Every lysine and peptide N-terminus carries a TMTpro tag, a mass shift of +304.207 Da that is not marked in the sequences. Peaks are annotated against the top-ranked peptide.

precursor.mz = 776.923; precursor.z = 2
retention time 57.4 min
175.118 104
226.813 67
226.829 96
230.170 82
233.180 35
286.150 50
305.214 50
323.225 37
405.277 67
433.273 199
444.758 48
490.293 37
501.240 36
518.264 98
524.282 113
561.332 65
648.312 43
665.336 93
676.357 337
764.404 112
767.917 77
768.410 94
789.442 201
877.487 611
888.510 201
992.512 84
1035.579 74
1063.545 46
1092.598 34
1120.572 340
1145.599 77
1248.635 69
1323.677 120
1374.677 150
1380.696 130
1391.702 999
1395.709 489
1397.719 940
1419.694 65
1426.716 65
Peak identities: 175.118 is y1+ +R, 518.264 is y5+, 665.336 is y6+ +F, 764.404 is y7+ +V, 877.487 is y8+ +I, 992.512 is y9+ +D, 1063.545 is y10+ +A, 1120.572 is y11+ +G, 433.273 is b1+ +Q, 490.293 is b2+ +G, 561.332 is b3+ +A, 676.357 is b4+ +D, 789.442 is b5+ +I, 888.510 is b6+ +V, 1035.579 is b7+ +F, 1092.598 is b8+ +G, 286.150 is y2-NH3+, 501.240 is y5-NH3+, 648.312 is y6-NH3+, 405.277 is a1+, 767.917 is parent-H2O++, 768.410 is parent-NH3++, 305.214 is tag ion
Proposed peptide: QGADIVFGSAQR
Confidence: very strong, 99%
Other contenders: none in contention
Modified residues: only the fixed ones; Elemental formula: C61[13C]7H110N18[15N]2O21; Theoretical neutral mass: 1551.8330 Da; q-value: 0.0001; Measured neutral mass: 1551.831 Da; Order not shown by the fragments: S9-Q11

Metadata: The protease used was trypsin. Spectra from Orbitrap Fusion Lumos.